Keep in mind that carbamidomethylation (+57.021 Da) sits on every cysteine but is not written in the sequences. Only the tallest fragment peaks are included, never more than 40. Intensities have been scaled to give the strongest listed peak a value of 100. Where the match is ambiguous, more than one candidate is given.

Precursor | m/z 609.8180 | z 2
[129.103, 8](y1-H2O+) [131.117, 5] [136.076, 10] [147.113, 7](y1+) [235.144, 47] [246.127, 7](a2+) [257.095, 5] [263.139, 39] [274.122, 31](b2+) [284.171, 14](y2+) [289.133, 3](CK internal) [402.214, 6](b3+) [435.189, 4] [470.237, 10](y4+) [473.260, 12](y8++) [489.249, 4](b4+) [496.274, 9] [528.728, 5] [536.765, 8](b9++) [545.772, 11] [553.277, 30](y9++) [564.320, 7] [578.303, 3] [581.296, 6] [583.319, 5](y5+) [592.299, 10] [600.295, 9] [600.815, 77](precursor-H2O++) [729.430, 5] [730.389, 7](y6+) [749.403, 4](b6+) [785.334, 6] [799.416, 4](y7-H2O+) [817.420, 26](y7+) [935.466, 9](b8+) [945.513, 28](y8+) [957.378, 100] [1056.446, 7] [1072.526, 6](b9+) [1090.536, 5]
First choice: LCKSFLGEHK, almost certain, 99%
Modifications: only the fixed ones
Molecular formula: C54H87N15O15S
Share of listed intensity explained: 51%
Bond coverage: 8 of 9
Precursor neutral mass: 1217.621 Da
Stretches of unproven order: G7-E8

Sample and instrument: Experimental condition: run type: standard. Acquired with HCD fragmentation. Origin: chemical peptide synthesis.